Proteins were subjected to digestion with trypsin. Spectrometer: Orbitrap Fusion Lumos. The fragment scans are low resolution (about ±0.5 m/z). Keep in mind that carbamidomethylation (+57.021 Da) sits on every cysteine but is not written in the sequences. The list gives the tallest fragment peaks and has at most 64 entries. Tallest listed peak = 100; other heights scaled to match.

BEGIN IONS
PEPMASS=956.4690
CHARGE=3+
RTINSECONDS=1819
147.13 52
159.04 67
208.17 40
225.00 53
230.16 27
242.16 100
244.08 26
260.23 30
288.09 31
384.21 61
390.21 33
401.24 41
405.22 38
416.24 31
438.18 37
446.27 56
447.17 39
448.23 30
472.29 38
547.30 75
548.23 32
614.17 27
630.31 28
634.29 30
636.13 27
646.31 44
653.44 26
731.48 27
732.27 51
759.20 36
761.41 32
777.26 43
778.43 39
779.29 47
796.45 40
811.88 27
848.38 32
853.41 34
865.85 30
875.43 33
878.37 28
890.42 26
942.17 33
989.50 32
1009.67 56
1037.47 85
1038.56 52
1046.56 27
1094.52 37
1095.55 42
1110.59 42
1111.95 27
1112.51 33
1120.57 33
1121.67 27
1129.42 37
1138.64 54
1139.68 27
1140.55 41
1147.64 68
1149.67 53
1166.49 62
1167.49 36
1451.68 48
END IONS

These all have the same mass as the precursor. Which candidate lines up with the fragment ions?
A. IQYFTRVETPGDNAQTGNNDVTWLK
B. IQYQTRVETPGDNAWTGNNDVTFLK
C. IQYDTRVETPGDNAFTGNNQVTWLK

A, namely IQYFTRVETPGDNAQTGNNDVTWLK. Matched b and y ions: 19 for A, 6 for B and 9 for C.

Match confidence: very strong, 99%
Fragment annotation:
mz,ion
147.13,y1
260.23,y2
446.27,y3
547.30,y4
646.31,y5
761.41,y6
875.43,y7
989.50,y8
1046.56,y9
1147.64,y10
865.85,y16(2+)
242.16,b2
405.22,b3
653.44,b5
1037.47,b8
1138.64,b9
1111.95,b20(2+)
890.42,b7-18
1120.57,b9-18
159.04,immonium W
548.23,y4+i
1038.56,b8+i
1121.67,b9-18+i
1139.68,b9+i